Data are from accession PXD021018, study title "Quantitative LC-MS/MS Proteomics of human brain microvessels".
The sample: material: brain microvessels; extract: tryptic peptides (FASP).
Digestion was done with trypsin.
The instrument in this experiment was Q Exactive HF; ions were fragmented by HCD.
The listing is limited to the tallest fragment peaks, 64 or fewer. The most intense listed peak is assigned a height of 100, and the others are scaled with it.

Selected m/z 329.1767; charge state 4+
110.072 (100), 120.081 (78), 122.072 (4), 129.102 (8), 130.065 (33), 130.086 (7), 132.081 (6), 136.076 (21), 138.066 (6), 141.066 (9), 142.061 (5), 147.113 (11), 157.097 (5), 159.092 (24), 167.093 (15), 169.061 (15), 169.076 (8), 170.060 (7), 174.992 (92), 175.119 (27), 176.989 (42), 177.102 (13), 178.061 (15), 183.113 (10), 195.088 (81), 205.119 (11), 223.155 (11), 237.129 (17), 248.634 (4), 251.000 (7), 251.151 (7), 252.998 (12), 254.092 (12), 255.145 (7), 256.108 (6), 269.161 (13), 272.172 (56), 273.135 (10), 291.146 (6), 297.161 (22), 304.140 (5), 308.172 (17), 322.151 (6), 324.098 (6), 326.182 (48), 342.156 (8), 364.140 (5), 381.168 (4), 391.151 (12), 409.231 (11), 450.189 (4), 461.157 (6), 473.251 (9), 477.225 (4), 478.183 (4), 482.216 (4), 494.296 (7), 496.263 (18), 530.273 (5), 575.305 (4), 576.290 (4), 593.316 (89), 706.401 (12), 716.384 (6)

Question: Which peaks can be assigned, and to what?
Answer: 110.07 [imm H], 593.32 [y5], 272.17 [y2], 175.12 [y1], 159.09 [imm W], 297.16 [y5^2], 496.26 [y4], 308.17 [int(GHI)], 706.40 [y6], 205.12 [y3^2], 409.23 [y3], 255.15 [y2-NH3], 322.15 [int(PSH)], 304.14 [int(PSH-H2O)], 381.17 [int(WGH)], 575.31 [y5-H2O], 576.29 [y5-NH3], 248.63 [y4^2]

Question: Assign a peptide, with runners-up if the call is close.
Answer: LNWGHIPSHPR
How sure: 99%

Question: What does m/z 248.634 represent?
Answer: The peak at m/z 248.634 comes from y4^2, that is, the last 4 residues (SHPR), charge 2+.

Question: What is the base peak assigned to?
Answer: That peak, m/z 110.072, is imm H: the immonium ion of histidine.

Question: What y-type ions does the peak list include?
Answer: y1, y2, y3, y4, y5 and y6.

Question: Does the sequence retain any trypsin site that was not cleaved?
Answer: The peptide contains none.